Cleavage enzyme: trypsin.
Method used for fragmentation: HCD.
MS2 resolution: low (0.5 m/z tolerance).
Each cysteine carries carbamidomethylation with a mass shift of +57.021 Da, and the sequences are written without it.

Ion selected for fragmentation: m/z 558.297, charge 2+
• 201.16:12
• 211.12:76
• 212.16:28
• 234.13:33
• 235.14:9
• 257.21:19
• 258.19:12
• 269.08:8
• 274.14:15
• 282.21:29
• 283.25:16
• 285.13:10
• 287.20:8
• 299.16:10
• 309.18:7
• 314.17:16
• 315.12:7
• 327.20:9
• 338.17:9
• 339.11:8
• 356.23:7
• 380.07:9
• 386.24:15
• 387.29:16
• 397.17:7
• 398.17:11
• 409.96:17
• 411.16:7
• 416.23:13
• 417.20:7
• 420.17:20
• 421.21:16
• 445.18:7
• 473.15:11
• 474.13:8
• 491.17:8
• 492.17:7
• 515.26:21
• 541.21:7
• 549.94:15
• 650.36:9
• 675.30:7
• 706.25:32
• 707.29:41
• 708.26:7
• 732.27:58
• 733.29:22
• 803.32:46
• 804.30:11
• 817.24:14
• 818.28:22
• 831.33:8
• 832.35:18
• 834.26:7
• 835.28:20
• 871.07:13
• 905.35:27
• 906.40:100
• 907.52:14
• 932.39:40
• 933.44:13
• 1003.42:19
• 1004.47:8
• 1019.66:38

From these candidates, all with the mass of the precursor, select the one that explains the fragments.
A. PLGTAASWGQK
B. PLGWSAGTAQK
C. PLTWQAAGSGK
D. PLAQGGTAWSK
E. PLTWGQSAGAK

Candidate D. Series b and y, matched ions: 3 for A, 3 for B, 4 for C, 9 for D and 4 for E.

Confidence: high
Assignments:
b2+	211.12
y2+	234.13
b3+	282.21
b4+	409.96
y3+	420.17
y4-H2O+	473.15
y4+	491.17
y7+	706.25
y8-NH3+	817.24
y8+	834.26
y9+	905.35